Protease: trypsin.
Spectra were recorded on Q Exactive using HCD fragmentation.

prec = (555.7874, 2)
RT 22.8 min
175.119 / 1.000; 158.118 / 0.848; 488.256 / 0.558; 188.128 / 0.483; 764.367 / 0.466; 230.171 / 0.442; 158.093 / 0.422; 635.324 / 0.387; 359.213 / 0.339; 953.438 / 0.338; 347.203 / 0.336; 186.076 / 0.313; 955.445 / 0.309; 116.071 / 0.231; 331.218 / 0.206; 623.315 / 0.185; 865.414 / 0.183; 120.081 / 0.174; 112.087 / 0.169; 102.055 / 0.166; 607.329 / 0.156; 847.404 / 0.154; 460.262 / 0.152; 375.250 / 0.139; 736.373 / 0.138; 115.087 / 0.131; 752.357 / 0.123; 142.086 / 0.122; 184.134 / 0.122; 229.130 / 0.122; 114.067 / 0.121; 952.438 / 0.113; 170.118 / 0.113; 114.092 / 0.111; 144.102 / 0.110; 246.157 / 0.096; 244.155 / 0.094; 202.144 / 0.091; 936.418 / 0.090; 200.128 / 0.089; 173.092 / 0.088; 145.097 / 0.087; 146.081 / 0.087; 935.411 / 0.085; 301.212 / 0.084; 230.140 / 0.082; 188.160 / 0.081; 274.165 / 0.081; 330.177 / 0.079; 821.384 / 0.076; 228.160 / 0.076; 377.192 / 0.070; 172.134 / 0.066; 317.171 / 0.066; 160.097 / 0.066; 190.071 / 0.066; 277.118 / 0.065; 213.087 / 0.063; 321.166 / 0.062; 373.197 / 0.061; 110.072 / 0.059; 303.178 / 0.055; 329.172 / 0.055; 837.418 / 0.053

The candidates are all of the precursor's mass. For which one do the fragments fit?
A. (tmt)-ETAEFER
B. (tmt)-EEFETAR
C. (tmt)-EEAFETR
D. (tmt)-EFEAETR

Candidate B. A count of matched b and y ions gives 4 for A, 10 for B, 5 for C and 4 for D.

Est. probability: 99%
Fragment annotation:
| m/z | ion |
|---|---|
| 175.119 | y1 |
| 246.157 | y2 |
| 347.203 | y3 |
| 623.315 | y5 |
| 752.357 | y6 |
| 359.213 | b1 |
| 488.256 | b2 |
| 635.324 | b3 |
| 764.367 | b4 |
| 865.414 | b5 |
| 158.093 | y1-17 |
| 229.130 | y2-17 |
| 330.177 | y3-17 |
| 847.404 | b5-18 |
| 331.218 | a1 |
| 460.262 | a2 |
| 607.329 | a3 |
| 736.373 | a4 |
| 837.418 | a5 |
| 145.097 | TA-28 internal |
| 173.092 | TA internal |
| 277.118 | EF internal |
| 102.055 | imm(E) |
| 112.087 | imm(R-17) |
| 120.081 | imm(F) |
| 230.171 | whole tag |